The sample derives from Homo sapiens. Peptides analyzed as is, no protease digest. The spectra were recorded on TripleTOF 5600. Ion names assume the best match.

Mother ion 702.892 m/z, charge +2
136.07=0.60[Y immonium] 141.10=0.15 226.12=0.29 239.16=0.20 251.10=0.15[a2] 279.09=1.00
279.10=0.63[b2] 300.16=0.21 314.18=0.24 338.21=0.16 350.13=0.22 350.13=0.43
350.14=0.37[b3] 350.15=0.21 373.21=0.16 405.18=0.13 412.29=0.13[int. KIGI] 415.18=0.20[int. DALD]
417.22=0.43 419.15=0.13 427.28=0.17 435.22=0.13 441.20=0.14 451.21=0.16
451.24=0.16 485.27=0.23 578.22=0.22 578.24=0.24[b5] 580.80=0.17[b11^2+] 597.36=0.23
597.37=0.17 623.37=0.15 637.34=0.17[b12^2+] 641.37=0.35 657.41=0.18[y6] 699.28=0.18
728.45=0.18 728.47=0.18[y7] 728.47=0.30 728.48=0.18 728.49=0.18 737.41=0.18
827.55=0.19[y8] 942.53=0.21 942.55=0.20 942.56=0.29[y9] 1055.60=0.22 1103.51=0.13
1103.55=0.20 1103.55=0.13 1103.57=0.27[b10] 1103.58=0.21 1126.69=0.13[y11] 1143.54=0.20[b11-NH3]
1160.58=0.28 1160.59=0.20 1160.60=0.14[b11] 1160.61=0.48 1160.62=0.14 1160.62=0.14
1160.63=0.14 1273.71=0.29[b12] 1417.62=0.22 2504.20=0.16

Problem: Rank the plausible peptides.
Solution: YDALDVANKIGII
Estimated probability: 99%

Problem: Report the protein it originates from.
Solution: Large ribosomal subunit protein uL23 (RPL23A, P62750), residues 144 to 156.

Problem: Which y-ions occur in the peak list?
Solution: y6, y7, y8, y9 and y11.